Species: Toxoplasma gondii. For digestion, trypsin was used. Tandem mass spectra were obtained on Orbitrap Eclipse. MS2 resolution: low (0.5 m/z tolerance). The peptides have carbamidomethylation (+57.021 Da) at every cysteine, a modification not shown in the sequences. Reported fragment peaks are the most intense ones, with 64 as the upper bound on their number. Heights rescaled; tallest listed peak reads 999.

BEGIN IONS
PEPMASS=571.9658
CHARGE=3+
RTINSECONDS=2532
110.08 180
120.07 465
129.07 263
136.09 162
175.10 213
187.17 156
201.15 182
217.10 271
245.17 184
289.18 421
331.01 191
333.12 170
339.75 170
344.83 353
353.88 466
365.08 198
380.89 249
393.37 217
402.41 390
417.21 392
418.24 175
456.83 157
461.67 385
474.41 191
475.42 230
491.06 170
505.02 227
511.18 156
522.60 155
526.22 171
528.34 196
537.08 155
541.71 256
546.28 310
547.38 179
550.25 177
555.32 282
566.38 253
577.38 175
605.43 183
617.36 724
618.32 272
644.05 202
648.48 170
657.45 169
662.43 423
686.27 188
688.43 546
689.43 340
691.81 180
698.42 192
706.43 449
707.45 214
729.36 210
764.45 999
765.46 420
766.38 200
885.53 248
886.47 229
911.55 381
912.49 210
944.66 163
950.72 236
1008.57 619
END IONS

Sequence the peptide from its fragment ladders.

From precursor m/z 571.9658 and charge 3+, the neutral mass comes to 1712.876 Da.

From the C-terminus, the y series, with water plus one proton (19.018) as its origin:
y1 175.10: +156.08 = R
y ion 289.18: +114.08 = a gap consistent with N, or G + G
y ion 417.21: +128.03 = K/Q
y ion 546.28: +129.07 = E
y ion 617.36: +71.08 = A
y ion 764.45: +147.09 = F
y ion 911.55: +147.10 = F
y ion 1008.57: +97.02 = P
Going from the last y ion to the whole peptide (MH+): 705.31 = unidentified residues

In the b series, reading runs from the N-terminus and begins at a proton (1.007):
b ion 605.43: +604.42 = unidentified residues
b ion 706.43: +101.00 = T

That gives [604.42 Da]TPFFAE(K/Q)[114.08 Da]R; these steps do not settle the rest.

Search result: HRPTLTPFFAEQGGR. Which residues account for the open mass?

HRPTL weighs 604.345, for the gap of 604.42.
GG weighs 114.043, for the gap of 114.08.
Calculated mass 1712.875 Da; observed 1712.876 Da.

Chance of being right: 99%
Ions assigned: 175.10 (y1); 289.18 (y3); 417.21 (y4); 546.28 (y5); 617.36 (y6); 764.45 (y7); 911.55 (y8); 1008.57 (y9); 505.02 (y9²⁺); 555.32 (y10²⁺); 662.43 (y12²⁺); 605.43 (b5); 706.43 (b6); 353.88 (b6²⁺); 402.41 (b7²⁺); 688.43 (b6-H2O); 393.37 (b7-H2O²⁺); 577.38 (a5); 110.08 (immonium H); 120.07 (immonium F); 618.32 (y6 isotope); 707.45 (b6 isotope); 765.46 (y7 isotope); 912.49 (y8 isotope)